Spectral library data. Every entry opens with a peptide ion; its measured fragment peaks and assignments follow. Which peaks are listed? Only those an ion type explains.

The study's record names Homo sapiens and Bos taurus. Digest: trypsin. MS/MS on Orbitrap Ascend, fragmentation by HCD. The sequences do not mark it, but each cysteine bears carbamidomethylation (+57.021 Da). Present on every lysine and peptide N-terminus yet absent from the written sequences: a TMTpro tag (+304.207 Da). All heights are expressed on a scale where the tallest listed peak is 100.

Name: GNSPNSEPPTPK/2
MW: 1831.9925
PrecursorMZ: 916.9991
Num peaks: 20
305.21 8 cleaved tag
362.24 5 b1
451.31 18 y1
476.28 5 b2
548.37 59 y2
563.31 17 b3
649.41 57 y3
746.46 12 y4
774.39 6 b5
843.52 100 y5
861.43 11 b6
907.99 25 precursor-H2O 2+
908.49 32 precursor-NH3 2+
962.47 10 a7
972.48 9 b7-H2O
973.45 5 b7-NH3
990.47 95 b7
1267.64 5 b10-H2O
1270.70 7 y9
1285.62 21 b10
Est. probability: 99%

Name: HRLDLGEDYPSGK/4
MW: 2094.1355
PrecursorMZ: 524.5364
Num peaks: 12
346.71 17 y4 2+
413.74 8 b4 2+
414.23 4 b8 3+
451.32 9 y1
498.79 3 b6 2+
508.34 20 y2
520.04 5 precursor-H2O 4+
595.37 25 y3
620.83 100 b8 2+
674.42 5 y4-H2O
692.43 6 y4
702.36 41 b9 2+
Est. probability: 99%

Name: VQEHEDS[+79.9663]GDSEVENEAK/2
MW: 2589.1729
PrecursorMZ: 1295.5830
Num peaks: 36
305.21 3 cleaved tag
376.28 3 a1
404.28 7 b1
451.32 8 y1
522.35 7 y2
532.34 4 b2
633.38 2 a3
651.39 2 y3
661.38 7 b3
765.43 5 y4
770.44 1 a4
798.44 6 b4
876.47 1 y5-H2O
894.48 3 y5
927.47 4 b5
993.54 2 y6
1024.49 1 b6-H2O
1042.50 8 b6
1111.53 6 b7-H3PO4
1122.59 1 y7
1191.61 2 y8-H2O
1209.62 7 y8
1246.59 100 precursor-H3PO4 2+
1283.57 7 b9-H3PO4
1286.58 5 precursor-H2O 2+
1370.60 1 b10-H3PO4
1381.67 3 y10
1450.70 4 y11-H3PO4
1499.65 2 b11-H3PO4
1548.67 2 y11
1565.71 3 y12-H3PO4
1598.71 2 b12-H3PO4
1694.75 2 y13-H3PO4
1727.76 2 b13-H3PO4
1841.81 1 b14-H3PO4
1970.83 2 b15-H3PO4
Est. probability: 98%

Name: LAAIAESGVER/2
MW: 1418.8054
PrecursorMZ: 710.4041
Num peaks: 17
175.12 94 y1
287.13 14 y2-NH3
305.21 34 cleaved tag
390.30 41 a1
418.29 93 b1
489.33 41 b2
547.28 66 y5
560.37 46 b3
673.44 45 b4
701.40 40 precursor-H2O 2+
744.48 35 b5
747.36 32 y7
860.44 32 y8
873.54 41 b6
931.48 43 y9
1002.53 100 y10
1245.67 31 b10
Est. probability: 99%